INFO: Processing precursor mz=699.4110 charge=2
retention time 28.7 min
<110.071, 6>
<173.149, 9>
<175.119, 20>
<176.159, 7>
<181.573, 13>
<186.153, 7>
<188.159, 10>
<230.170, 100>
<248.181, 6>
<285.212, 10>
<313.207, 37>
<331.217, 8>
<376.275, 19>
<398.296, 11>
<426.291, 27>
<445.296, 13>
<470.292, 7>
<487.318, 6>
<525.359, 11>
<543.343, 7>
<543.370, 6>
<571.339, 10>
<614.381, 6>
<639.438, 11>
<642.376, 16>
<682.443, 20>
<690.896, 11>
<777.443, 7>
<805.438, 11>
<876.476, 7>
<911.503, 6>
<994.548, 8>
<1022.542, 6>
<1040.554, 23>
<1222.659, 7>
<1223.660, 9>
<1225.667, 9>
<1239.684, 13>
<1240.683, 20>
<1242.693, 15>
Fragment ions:
| m/z | ion |
|---|---|
| 230.17 | whole tag |
| 376.28 | y1+ |
| 642.38 | b4-NH3+ |
| 690.90 | prec-NH3++ |
| 805.44 | b5-NH3+ |
| 571.34 | b3-NH3+ |
| 994.55 | a7+ |
| 331.22 | b1+ |
| 470.29 | b2-NH3+ |
| 876.48 | b6-NH3+ |
| 1022.54 | b7+ |
| 911.50 | y6+ |
| 487.32 | b2+ |
Best match: [+229.1629]-TRTAYAEK[+229.1629]
Probability: 0.90
PTMs: a TMT 6/10/11-plex tag on the N-terminus and a TMT 6/10/11-plex tag on K8 | Formula: C56[13C]8H106N14[15N]2O18 | Error: -0.4 ppm | Explained intensity: 39% | Backbone bonds with an ion: 3 of 7 | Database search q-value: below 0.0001 | Neutral mass: 1396.807 Da

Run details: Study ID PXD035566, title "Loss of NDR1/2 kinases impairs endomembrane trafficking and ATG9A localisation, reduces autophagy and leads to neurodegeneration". Organism: Mus musculus. Sample details: strain: C57BL/6J background; material: hippocampus; time: postnatal day 20; extract: total proteome (phospho-enrichment flow-through), high-pH reversed-phase fraction; tmt mix: 5 control and 5 Ndr1/2 double knockout hippocampi; fraction: high-pH fraction 4. The proteins underwent trypsin digestion. Mass spectrometer Orbitrap Eclipse, fragmentation HCD.